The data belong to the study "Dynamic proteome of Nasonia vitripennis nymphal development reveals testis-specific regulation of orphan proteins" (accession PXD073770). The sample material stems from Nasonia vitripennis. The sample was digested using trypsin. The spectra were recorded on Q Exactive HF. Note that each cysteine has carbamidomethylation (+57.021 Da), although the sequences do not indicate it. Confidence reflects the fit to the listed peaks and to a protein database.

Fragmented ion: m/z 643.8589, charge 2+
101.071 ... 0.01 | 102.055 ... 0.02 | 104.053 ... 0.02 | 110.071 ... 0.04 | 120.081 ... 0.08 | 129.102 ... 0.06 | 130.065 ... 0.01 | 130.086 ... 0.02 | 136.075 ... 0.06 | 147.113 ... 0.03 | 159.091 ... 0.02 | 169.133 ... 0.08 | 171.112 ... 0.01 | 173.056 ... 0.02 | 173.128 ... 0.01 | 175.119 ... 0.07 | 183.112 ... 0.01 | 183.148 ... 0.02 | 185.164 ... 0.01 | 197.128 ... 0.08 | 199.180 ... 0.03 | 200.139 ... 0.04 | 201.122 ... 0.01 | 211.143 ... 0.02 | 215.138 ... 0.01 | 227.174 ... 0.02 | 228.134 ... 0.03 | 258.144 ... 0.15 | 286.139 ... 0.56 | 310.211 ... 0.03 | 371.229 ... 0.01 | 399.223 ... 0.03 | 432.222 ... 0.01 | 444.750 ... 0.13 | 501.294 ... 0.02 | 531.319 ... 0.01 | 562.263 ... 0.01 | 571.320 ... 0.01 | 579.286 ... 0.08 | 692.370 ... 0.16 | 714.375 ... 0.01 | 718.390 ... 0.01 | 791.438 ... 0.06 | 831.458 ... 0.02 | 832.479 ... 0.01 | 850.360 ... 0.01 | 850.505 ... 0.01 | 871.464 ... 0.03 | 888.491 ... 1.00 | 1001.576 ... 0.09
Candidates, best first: {"DGIIPVIFQER": "99%"}
Modifications: none
Error: +0.2 ppm
Intensity explained: 85%
Bonds covered: 8 of 10
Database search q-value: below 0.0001
Order not fixed by the main ion series: D1-G2, Q9-E10
Matched peaks:
- Q immonium, 101.071
- E immonium, 102.055
- F immonium, 120.081
- PV-CO internal, 169.133
- GI internal, 171.112
- b2+, 173.056
- y1+, 175.119
- IP-CO internal, 183.148
- PV internal, 197.128
- II-CO internal, 199.180
- IP internal, 211.143
- II internal, 227.174
- a3+, 258.144
- b3+, 286.139
- IPV internal, 310.211
- a4+, 371.229
- b4+, 399.223
- y3+, 432.222
- y7++, 444.750
- y8++, 501.294
- y4-NH3+, 562.263
- y4+, 579.286
- y5+, 692.370
- y6+, 791.438
- y7-NH3+, 871.464
- y7+, 888.491
- y8+, 1001.576